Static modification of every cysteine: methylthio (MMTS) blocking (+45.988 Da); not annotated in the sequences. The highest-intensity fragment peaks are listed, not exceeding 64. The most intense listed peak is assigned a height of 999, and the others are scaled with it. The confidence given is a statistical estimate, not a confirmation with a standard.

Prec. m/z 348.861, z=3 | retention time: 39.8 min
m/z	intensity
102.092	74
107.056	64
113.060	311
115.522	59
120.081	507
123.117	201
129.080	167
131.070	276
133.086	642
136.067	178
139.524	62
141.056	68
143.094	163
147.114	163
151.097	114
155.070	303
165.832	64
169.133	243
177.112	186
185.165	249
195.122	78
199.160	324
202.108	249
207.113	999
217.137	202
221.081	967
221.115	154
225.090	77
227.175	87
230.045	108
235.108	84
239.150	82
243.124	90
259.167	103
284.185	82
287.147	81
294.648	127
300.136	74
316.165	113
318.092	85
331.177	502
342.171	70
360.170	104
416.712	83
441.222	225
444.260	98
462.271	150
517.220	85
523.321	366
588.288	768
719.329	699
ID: VLLMFHER - 0.98
Modifications: none
Theoretical neutral mass: 1043.5586 Da
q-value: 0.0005
Residues the ladder does not order: V1-L2, H6-R8
Assignments: y(3) 441.22 | y(3)++ 221.12 | y(4) 588.29 | y(4)++ 294.65 | y(5) 719.33 | y(5)++ 360.17 | y(6)++ 416.71 | a(2) 185.17 | F immonium 120.08

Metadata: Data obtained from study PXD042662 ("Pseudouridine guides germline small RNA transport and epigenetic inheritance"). Sample organism: Arabidopsis thaliana. Sample conditions: extract: anti-GFP immunoprecipitation. Proteins were cut into peptides with trypsin. Measurements were performed with Orbitrap Exploris 480 as the instrument.